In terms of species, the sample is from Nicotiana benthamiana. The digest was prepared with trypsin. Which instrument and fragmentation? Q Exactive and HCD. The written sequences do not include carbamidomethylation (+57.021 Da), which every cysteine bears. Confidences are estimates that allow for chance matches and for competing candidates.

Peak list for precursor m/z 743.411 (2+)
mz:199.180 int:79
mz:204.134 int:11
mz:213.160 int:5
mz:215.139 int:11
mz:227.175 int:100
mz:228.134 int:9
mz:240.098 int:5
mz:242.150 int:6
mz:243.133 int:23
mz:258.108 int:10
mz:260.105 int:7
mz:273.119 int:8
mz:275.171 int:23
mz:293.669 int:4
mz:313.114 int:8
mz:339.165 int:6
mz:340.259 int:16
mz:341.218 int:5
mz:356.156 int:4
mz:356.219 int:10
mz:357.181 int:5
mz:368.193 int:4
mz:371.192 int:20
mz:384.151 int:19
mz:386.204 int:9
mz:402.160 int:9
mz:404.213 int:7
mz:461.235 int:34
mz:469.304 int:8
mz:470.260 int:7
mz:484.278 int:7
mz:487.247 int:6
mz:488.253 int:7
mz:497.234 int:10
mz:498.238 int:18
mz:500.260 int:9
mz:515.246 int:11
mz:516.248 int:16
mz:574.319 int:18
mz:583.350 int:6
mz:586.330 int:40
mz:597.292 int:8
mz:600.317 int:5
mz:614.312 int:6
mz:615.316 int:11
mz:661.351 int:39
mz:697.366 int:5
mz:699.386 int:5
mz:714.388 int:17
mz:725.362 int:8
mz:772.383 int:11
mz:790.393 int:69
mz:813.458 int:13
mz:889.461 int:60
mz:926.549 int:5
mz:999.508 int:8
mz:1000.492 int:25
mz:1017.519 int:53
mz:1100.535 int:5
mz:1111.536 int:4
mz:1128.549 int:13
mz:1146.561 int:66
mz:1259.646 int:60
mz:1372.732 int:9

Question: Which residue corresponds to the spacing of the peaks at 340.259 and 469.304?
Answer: Observed difference: 129.045. Matching residue: glutamate (E). Residue mass: 129.043.

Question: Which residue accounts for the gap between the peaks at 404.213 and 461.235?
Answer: The gap equals 57.022 and corresponds to glycine (G), which has a residue mass of 57.021.

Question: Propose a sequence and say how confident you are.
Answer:
1. ILLEQVESLGEAGK	secure, 99%

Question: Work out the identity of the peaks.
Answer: 204.134 y2, 275.171 y3, 404.213 y4, 461.235 y5, 574.319 y6, 661.351 y7, 790.393 y8, 889.461 y9, 1017.519 y10, 1146.561 y11, 1259.646 y12, 1372.732 y13, 227.175 b2, 340.259 b3, 469.304 b4, 386.204 y4-18, 772.383 y8-18, 999.508 y10-18, 1000.492 y10-17, 500.260 y10-18^2, 1128.549 y11-18, 199.180 a2, 215.139 internal LE-28, 228.134 internal QV, 240.098 internal EQ-18, 243.133 internal LE, 258.108 internal EQ, 356.219 internal LLE, 371.192 internal LEQ, 470.260 internal LEQV, 484.278 internal LLEQ

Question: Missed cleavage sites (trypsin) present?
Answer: No.

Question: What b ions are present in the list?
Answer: b2, b3 and b4.

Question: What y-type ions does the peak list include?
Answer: y2, y3, y4, y5, y6, y7, y8, y9, y10, y11, y12 and y13.

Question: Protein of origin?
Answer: Luc7-like protein 3 (LOC104241773, A0A1U7XVR4, Nicotiana sylvestris), residues 140 to 153; it is shared, with other genes numbering 1.